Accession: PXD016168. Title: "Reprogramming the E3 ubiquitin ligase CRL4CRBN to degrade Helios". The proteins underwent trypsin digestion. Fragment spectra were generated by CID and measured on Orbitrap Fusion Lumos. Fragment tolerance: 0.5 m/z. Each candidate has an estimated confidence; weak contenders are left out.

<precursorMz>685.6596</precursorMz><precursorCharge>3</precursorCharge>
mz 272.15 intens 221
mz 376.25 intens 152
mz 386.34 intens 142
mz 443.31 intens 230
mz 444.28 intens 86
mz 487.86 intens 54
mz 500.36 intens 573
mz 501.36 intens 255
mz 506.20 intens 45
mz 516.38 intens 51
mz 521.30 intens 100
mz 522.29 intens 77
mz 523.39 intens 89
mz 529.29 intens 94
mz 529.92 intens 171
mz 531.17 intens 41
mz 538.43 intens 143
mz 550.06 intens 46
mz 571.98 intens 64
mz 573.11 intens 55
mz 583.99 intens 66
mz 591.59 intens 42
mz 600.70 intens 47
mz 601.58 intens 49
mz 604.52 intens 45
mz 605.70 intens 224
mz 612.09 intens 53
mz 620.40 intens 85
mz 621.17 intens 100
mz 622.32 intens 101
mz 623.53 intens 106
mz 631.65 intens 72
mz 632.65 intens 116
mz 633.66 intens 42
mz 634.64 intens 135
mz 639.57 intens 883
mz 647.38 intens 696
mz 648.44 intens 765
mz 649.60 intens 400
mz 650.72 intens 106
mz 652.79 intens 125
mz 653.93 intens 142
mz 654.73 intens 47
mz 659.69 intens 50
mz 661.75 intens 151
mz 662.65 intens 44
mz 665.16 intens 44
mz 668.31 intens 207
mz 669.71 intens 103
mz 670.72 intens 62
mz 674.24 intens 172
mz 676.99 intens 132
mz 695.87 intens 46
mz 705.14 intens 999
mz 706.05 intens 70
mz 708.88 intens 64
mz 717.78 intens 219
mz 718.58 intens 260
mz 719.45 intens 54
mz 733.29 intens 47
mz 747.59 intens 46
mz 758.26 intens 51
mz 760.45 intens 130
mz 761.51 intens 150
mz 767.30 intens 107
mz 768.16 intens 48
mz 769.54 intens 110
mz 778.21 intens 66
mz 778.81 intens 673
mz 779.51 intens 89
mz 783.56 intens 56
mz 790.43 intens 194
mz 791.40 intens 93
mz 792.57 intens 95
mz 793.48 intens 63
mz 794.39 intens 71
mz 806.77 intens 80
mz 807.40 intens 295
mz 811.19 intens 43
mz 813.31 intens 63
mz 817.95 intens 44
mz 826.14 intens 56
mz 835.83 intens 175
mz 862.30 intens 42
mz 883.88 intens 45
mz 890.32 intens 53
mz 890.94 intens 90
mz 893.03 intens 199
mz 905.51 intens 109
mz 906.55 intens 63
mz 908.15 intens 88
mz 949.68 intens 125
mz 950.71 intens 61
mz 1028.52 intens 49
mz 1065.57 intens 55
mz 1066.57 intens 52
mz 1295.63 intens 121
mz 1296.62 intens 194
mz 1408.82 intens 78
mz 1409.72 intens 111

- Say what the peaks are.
  272.15	y2 +PR
386.34	y3 +N
443.31	y4 +G
500.36	y5 +G
647.38	y6 +F
760.45	y7 +I
790.43	b5
905.51	b6 +D
1065.57	b7 +C[Carbamidomethyl]
583.99	b8^2 +T
1295.63	b9 +E
648.44	b9^2
1408.82	b10 +I
705.14	b10^2
778.81	b11^2 +F
639.57	b9-H2O^2
695.87	b10-H2O^2
769.54	b11-H2O^2
444.28	y4 iso1
501.36	y5 iso1
791.40	b5 iso1
906.55	b6 iso1

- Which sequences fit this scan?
  [TMT6plex]-LC[Carbamidomethyl]MGVDC[Carbamidomethyl]TEIFGGNPR, 99%

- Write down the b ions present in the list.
  b5, b6, b7, b8, b9, b10 and b11.